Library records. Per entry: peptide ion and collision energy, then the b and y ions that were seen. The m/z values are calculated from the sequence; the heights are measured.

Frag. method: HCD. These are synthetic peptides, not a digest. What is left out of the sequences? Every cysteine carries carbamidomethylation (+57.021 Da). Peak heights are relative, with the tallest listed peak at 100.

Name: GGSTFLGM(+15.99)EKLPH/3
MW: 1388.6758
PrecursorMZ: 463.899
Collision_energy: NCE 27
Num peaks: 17
115.05 12 b2
156.08 22 y1
202.08 9 b3
253.13 21 y2
312.18 2 y5^2
366.21 5 y3
385.70 6 y6^2
414.21 76 y7^2
470.75 86 y8^2
494.31 4 y4
544.28 100 y9^2
594.81 29 y10^2
620.30 6 b7
623.35 5 y5
638.32 14 y11^2
827.41 13 y7
940.49 4 y8

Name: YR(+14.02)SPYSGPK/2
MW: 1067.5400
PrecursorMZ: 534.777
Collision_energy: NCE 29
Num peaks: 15
147.11 5 y1
244.17 51 y2
301.19 29 y3
334.19 5 b2
388.22 19 y4
413.20 7 b7^2
421.22 7 b3
453.25 2 y8^2
461.72 2 b8^2
551.28 2 y5
648.34 12 y6
681.34 22 b5
735.37 33 y7
768.37 29 b6
825.39 100 b7

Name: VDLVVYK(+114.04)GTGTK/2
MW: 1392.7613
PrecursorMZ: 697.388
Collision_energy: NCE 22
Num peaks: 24
147.11 4 y1
215.10 6 b2
248.16 3 y2
305.18 7 y3
328.19 45 b3
406.23 4 y4
427.26 51 b4
463.25 27 y5
484.26 4 y8^2
526.32 24 b5
533.80 9 y9^2
590.34 38 y10^2
647.85 10 y11^2
689.39 8 b6
705.39 21 y6
868.45 77 y7
931.52 14 b7
967.52 100 y8
1066.59 26 y9
1089.59 3 b9
1146.62 3 b10
1179.67 4 y10
1247.66 4 b11
1294.70 2 y11

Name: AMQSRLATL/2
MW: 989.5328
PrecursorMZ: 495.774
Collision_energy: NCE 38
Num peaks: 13
132.10 30 y1
203.08 13 b2
233.15 26 y2
287.64 3 b5^2
331.14 3 b3
573.37 5 y5
574.28 23 b5
660.40 54 y6
687.36 15 b6
758.40 17 b7
788.46 100 y7
859.45 5 b8
919.50 5 y8

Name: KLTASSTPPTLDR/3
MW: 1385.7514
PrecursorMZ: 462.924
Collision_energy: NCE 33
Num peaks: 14
175.12 23 y1
242.19 2 b2
290.15 2 y2
301.17 24 y5^2
343.23 4 b3
349.70 72 y6^2
403.23 6 y3
414.27 3 b4
501.30 4 b5
504.28 17 y4
588.34 7 b6
601.33 100 y5
689.38 13 b7
698.38 27 y6

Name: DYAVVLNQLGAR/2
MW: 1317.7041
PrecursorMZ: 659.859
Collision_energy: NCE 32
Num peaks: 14
175.12 6 y1
246.16 3 y2
279.10 80 b2
303.18 13 y3
350.13 97 b3
416.26 9 y4
449.20 27 b4
544.32 8 y5
548.27 6 b5
658.36 44 y6
771.45 72 y7
870.52 100 y8
969.58 30 y9
1040.62 18 y10

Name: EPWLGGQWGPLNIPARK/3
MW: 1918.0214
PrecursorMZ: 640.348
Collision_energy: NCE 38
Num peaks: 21
147.11 10 y1
227.10 2 b2
236.16 1 y4^2
303.21 5 y2
374.25 4 y3
413.18 5 b3
454.79 10 y8^2
471.30 100 y4
483.30 8 y9^2
526.27 6 b4
576.34 5 y10^2
584.39 21 y5
697.39 7 y13^2
698.43 51 y6
753.93 2 y14^2
768.37 6 b7
811.51 14 y7
908.57 48 y8
965.59 58 y9
1011.47 5 b9
1151.67 16 y10

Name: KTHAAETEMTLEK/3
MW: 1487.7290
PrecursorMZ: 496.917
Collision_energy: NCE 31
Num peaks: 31
147.11 33 y1
184.11 2 b3^2
219.63 17 b4^2
230.15 2 b2
245.65 2 y4^2
255.15 19 b5^2
276.16 27 y2
319.67 33 b6^2
367.21 19 b3
370.19 24 b7^2
389.24 26 y3
426.21 13 y7^2
434.71 17 b8^2
438.25 14 b4
490.29 68 y4
500.23 6 b9^2
509.28 15 b5
550.76 10 b10^2
621.33 100 y5
638.33 23 b6
671.82 5 b12^2
680.82 6 y12^2
739.37 11 b7
750.37 53 y6
851.42 46 y7
868.42 18 b8
980.46 16 y8
999.46 6 b9
1051.50 3 y9
1100.50 2 b10
1122.53 2 y10

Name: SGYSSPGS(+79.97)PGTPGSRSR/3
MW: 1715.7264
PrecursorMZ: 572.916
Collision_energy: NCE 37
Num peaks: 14
145.06 9 b2
175.12 9 y1
262.15 7 y2
308.12 22 b3
330.18 12 y6^2
380.71 4 y7^2
395.16 5 b4
409.22 4 y8^2
457.74 100 y9^2
618.28 10 y12^2
659.36 22 y6
705.31 5 y14^2
760.41 3 y7
914.48 5 y9

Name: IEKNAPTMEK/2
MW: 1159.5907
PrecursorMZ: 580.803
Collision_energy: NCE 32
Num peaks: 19
147.11 24 y1
243.13 31 b2
276.16 15 y2
371.23 4 b3
407.20 14 y3
443.23 4 b8^2
459.74 100 y8^2
485.27 13 b4
508.24 6 y4
524.26 33 y9^2
556.31 10 b5
605.30 70 y5
653.36 2 b6
676.33 49 y6
790.38 94 y7
885.45 4 b8
918.47 71 y8
1014.49 5 b9
1047.51 23 y9